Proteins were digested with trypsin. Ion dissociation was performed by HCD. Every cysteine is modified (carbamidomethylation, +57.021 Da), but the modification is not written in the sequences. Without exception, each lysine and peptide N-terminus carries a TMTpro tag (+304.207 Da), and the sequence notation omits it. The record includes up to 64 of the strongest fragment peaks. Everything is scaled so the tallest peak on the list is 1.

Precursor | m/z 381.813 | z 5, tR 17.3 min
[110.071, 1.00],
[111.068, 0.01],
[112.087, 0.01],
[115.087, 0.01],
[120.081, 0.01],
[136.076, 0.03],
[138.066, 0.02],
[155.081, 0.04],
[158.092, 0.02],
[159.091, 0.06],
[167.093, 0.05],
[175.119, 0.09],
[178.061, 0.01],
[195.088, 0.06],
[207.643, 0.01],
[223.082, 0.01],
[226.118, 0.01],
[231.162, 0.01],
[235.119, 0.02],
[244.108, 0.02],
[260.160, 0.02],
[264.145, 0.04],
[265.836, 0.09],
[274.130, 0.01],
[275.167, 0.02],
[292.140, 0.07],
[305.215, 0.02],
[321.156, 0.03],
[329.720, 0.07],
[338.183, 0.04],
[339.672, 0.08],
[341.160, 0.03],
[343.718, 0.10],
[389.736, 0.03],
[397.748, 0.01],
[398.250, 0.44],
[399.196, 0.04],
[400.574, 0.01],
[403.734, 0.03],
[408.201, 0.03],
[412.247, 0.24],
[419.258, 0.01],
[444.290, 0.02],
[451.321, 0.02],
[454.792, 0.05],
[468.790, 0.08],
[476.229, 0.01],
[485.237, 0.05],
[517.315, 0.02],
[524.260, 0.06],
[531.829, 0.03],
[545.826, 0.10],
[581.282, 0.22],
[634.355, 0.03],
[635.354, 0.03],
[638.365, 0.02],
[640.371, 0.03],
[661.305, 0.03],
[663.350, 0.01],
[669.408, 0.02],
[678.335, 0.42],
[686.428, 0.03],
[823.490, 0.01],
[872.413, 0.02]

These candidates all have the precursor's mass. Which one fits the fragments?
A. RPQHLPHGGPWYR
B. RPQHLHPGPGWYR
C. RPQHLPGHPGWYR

Selected: C, RPQHLPGHPGWYR.

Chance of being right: 0.99
Peaks accounted for:
110.071 → imm(H)
112.087 → imm(R-NH3)
136.076 → imm(Y)
155.081 → internal-PG
158.092 → y1-NH3
159.091 → imm(W)
167.093 → internal-GH-CO
175.119 → y1
195.088 → internal-GH
226.118 → internal-PQ
231.162 → b1 2+
235.119 → internal-HP
244.108 → internal-GW
275.167 → b4 3+
292.140 → internal-PGH
305.215 → intact tag
321.156 → y2-NH3
338.183 → y2
339.672 → y5 2+
341.160 → internal-PGW
343.718 → b3 2+
403.734 → b4-NH3 2+
408.201 → y6 2+
412.247 → b4 2+
468.790 → b5 2+
485.237 → y8 2+
517.315 → b6 2+
524.260 → y3
545.826 → b7 2+
581.282 → y4
661.305 → y5-NH3
669.408 → b3-NH3
678.335 → y5
686.428 → b3
823.490 → b4
872.413 → y7